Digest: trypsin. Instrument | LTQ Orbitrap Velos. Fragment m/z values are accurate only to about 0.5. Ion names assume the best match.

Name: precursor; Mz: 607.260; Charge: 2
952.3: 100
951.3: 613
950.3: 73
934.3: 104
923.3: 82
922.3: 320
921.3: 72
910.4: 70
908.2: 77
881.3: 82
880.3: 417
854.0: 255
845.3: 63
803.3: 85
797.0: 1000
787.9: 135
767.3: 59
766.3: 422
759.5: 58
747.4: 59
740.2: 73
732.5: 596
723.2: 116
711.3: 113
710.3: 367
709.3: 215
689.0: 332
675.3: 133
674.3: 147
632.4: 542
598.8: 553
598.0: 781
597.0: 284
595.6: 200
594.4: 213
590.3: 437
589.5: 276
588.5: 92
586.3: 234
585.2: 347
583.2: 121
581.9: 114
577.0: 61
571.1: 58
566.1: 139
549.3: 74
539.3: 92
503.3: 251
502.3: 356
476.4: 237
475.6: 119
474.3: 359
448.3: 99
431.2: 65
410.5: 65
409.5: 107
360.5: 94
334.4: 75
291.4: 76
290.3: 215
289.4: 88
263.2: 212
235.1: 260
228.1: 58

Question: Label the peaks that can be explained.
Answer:
235.1  a2
263.2  b2
431.2  b4-NH3
448.3  b4
474.3  y4
476.4  y8++
598.0  precursor-H2O++
723.2  b6-NH3
740.2  b6
766.3  y6
767.3  y6 isotope
880.3  y7
881.3  y7 isotope
908.2  b8-NH3
934.3  y8-NH3
951.3  y8
952.3  y8 isotope

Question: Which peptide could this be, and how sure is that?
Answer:
- C[Methylthio]LANYENANR (high)

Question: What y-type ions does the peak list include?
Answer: y4, y6, y7 and y8.